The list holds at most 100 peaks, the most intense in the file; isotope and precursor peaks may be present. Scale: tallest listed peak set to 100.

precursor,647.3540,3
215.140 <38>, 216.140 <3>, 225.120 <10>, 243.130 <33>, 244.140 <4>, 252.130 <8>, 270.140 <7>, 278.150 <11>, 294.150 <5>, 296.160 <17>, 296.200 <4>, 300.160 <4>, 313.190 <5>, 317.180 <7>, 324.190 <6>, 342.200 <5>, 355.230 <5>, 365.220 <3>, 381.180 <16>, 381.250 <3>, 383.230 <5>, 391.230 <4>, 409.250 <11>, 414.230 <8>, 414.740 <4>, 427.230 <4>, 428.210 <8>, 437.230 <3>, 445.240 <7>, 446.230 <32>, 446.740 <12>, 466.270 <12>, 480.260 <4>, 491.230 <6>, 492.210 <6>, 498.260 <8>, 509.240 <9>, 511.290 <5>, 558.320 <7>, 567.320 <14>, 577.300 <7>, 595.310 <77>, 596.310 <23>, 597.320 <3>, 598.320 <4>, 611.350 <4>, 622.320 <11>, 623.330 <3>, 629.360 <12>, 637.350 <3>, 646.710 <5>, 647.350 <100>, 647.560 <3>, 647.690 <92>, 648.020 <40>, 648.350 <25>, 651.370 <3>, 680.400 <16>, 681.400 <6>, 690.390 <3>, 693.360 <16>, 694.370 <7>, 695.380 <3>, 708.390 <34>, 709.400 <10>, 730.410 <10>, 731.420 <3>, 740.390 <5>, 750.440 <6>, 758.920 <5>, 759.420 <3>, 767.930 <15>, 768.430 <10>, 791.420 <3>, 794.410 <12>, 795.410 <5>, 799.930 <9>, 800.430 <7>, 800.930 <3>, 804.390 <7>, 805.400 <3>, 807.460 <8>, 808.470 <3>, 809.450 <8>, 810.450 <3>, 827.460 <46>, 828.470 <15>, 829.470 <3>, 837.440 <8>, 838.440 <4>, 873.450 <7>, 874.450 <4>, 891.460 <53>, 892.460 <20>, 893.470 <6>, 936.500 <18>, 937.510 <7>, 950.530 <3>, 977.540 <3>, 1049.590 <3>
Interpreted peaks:
- p^3+, 647.350
- p^3+ isotope, 647.690
- int. PPTLGE, 595.310
- y8, 891.460
- y8-64, 827.460
- p^3+ 2nd isotope, 648.020
- a2, 215.140
- b2, 243.130
- y8^2+, 446.230
- p^3+ 3rd isotope, 648.350
- int. PPTLGE isotope, 596.310
- y8 isotope, 892.460
- b9, 936.500
- int. PPT, 296.160
- y6, 693.360
- y3, 381.180
- y8-64 isotope, 828.470
- y15-64^2+, 767.930
- y7, 794.410
- y6-64, 629.360
- int. PPT-18, 278.150
- y5, 622.320
- y15-64^2+ isotope, 768.430
- b2-18, 225.120
- y7-64, 730.410
- y15^2+, 799.930
- y4, 509.240
- b8, 807.460
- y3-64, 317.180
- y8-18, 873.450
- y4-64, 445.240
- y15^2+ isotope, 800.430
- b9 isotope, 937.510
- y5-64, 558.320
- b7, 750.440
- y4-17, 492.210
- y8 2nd isotope, 893.470
- y4-18, 491.230
- b3-18, 324.190
- y2, 294.150
- int. PTAIQ, 511.290
- y7 isotope, 795.410
- b3, 342.200
- int. IPTA, 383.230
- int. PTAIQS, 598.320
- y8-18 isotope, 874.450
- b6, 637.350
- y8-18^2+, 437.230
- b8 isotope, 808.470
- y15-17^2+, 791.420
- y15^2+ 2nd isotope, 800.930
- y7-64 isotope, 731.420
- y8-64 2nd isotope, 829.470
- b10, 1049.590
Sequence: ELVPPTLGEIPTAIQSM(ox)K
Confidence: 0.99
Modifications: oxidation on M17
Chemical formula: C86H146N20O28S
Mass error: +3.4 ppm
Matched intensity: 76%
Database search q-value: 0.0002
From protein: ATP synthase F(0) complex subunit g, mitochondrial (Atp5mg, Q6PDU7)
Neutral mass: 1939.040 Da
Residues the ladder does not order: E1-L2, P4-T6, M17-K18

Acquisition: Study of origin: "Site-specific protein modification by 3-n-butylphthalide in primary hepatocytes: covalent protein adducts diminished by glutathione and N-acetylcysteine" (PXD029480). Sampled organism(s): Rattus norvegicus. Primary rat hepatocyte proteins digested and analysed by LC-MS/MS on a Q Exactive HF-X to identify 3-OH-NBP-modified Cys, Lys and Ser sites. Digestion of the proteins employed trypsin. Spectra were acquired on Q Exactive HF-X.